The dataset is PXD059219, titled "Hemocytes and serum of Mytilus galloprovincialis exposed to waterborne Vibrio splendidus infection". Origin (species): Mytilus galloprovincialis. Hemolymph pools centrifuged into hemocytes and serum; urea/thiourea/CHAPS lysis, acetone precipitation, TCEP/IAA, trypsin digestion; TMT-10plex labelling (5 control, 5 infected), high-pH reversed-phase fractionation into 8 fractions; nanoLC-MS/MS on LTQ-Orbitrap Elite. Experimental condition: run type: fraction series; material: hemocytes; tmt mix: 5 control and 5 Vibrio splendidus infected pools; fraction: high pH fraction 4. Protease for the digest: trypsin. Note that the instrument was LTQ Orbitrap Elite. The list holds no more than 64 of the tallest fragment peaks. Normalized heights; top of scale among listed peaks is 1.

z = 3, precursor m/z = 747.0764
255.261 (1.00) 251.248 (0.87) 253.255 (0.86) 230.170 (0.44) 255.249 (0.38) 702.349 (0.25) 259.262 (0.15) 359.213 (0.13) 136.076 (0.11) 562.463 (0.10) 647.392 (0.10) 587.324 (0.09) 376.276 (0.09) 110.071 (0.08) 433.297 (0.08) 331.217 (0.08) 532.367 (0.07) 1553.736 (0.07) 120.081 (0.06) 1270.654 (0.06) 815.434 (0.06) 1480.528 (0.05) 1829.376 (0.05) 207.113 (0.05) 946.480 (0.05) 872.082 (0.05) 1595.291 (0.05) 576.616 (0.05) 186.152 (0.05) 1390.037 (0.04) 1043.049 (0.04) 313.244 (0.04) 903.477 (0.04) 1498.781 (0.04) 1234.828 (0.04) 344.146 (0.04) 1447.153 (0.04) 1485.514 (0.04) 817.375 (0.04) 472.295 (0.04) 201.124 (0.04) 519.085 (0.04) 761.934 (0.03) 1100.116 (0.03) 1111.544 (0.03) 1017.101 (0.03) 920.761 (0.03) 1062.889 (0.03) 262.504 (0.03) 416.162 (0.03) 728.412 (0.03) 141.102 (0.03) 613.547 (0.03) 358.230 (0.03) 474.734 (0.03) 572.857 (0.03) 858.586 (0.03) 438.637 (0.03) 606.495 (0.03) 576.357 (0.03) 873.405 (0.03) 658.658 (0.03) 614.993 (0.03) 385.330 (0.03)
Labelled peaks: 376.276 = y1, 433.297 = y2, 532.367 = y3, 647.392 = y4, 359.213 = b1, 472.295 = b2, 587.324 = b3, 702.349 = b4, 815.434 = b5, 946.480 = b6, 331.217 = a1, 230.170 = tag ion
Potential peptides:
1. [TMT6plex]-ELDDLMSSK[TMT6plex]DDVGK[TMT6plex] (prob. 99%)
Modifications: a TMT 6/10/11-plex tag on the N-terminus, a TMT 6/10/11-plex tag on K9 and a TMT 6/10/11-plex tag on K14 | Formula: C87[13C]12H166N19[15N]3O33S | Monoisotopic mass: 2238.2022 Da | Error: +2.3 ppm | Matched intensity: 22% | Bonds covered: 10 of 13 | Protein: Myosin heavy chain (MGAL_10B062845, A0A8B6EPW8) | Protein positions: 1037-1050 | Taxon: Mytilus galloprovincialis | Neutral mass: 2238.207 Da | Residues the ladder does not order: S7-D10